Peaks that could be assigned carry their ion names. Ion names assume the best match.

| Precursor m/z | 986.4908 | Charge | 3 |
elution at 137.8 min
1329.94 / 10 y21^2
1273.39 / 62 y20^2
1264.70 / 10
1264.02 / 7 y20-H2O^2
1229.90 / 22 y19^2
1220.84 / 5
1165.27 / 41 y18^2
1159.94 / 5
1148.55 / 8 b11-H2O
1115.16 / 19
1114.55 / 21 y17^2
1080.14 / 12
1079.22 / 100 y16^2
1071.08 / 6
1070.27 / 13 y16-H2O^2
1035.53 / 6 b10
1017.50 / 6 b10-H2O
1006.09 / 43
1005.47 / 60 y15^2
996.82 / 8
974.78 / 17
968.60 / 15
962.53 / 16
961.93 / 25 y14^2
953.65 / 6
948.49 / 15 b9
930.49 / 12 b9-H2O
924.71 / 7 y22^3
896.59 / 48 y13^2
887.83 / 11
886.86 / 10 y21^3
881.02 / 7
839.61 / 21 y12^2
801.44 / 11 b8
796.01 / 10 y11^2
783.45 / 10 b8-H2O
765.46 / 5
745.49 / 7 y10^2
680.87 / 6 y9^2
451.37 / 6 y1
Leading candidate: DALLSETAFSMNSTEENSLSHLEK[+304.2071], confident, 99%
PTMs: a TMTpro tag on K24 | Formula: C119[13C]7H202N30[15N]2O47S | Cleavages seen: 15 of 23 | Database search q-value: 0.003 | Protein: Golgin subfamily B member 1 (GOLGB1, Q14789) | Position in protein: 2782-2805 | Order taken from the database: D1-A2, E16-E23

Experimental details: Sample origin: Homo sapiens. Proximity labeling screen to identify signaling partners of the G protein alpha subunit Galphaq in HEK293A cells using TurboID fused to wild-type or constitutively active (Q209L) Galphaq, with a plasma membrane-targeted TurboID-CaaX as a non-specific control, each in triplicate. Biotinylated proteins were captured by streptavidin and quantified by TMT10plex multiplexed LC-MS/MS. Sample conditions: strain: HEK293A; material: cells; extract: streptavidin pulldown of biotinylated proteins; multiplexed conditions: Galphaq(Q209L)-TurboID, Galphaq(wild type)-TurboID, TurboID-CaaX control. Proteins were proteolysed with trypsin. The peptide ions were fragmented by CID; the mass spectrometer was Orbitrap Fusion. Fragment m/z values are accurate only to about 0.5.